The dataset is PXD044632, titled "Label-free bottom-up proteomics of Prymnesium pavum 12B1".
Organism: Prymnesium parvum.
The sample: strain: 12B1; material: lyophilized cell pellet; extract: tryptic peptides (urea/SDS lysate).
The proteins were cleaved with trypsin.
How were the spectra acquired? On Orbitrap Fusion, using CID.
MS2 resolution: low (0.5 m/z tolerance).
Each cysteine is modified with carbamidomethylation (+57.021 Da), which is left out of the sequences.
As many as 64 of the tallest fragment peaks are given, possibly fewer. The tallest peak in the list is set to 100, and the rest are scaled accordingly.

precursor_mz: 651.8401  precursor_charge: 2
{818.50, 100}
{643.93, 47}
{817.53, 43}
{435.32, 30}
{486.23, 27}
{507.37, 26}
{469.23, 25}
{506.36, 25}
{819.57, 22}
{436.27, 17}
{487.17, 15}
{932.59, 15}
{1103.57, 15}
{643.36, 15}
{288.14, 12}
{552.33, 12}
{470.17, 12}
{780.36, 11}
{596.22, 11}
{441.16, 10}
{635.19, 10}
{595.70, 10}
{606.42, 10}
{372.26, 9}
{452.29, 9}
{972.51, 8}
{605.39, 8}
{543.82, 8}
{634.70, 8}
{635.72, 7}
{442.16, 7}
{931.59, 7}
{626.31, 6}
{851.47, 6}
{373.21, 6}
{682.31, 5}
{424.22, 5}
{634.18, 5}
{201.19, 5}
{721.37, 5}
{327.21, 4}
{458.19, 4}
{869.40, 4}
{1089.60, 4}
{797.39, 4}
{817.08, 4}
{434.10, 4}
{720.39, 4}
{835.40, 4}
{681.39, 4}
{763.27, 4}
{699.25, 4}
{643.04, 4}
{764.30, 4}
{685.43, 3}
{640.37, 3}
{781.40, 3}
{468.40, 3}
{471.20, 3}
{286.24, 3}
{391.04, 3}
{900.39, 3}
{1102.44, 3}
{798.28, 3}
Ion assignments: 201.19 = b2, 288.14 = y2, 372.26 = b4, 435.32 = y3, 458.19 = a5, 468.40 = b5-H2O, 469.23 = b5-NH3, 486.23 = b5, 506.36 = y4, 605.39 = y5, 643.04 = prec-H2O 2+, 681.39 = b7-NH3, 720.39 = y6, 780.36 = b8-NH3, 781.40 = b8-NH3 isotope, 797.39 = b8, 817.53 = y7, 851.47 = b9-NH3, 931.59 = y8
Best candidate: ISGNNPDVAFLR
Est. probability: 99%
Modifications: none | Monoisotopic mass: 1301.6728 Da | Precursor error: -5.5 ppm | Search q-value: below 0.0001 | Protein match: Light harvesting protein (AB1Y20_008348, A0AB34IR02) | Protein positions: 93-104